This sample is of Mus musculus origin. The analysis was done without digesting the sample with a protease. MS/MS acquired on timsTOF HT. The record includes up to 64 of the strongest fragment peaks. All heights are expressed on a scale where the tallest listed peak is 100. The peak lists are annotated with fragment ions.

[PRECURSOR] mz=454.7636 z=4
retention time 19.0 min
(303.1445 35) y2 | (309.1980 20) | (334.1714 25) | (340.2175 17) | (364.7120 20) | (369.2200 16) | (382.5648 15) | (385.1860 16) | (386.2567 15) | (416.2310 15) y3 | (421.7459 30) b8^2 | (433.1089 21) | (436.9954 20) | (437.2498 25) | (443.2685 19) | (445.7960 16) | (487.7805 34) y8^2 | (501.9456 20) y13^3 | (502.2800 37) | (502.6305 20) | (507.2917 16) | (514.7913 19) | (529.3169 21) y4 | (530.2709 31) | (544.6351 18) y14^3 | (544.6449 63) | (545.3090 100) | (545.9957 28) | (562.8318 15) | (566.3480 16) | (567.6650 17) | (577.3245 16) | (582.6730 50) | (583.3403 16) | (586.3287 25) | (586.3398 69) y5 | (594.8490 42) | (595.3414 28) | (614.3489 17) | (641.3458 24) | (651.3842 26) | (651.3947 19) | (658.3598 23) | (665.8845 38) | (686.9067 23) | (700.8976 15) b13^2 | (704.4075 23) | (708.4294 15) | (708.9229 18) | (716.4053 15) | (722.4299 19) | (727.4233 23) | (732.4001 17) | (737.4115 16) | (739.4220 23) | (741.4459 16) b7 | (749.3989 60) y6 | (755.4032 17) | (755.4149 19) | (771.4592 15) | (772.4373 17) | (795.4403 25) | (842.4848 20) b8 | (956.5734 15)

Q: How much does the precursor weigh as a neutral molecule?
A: Subtract 1.00728 from the m/z and multiply the result by 4: 1815.025 Da.

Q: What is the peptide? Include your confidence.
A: ALKTRGNTPKYGLIFH
Estimated probability: 0.99

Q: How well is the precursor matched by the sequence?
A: From the calculated m/z, 454.7612, an error of +5.4 ppm follows.

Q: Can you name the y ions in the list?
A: y2, y3, y4, y5, y6, y8, y13 and y14.

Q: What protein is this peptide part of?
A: Nucleolar protein 56 (Nop56, Q9D6Z1), residues 338 to 353.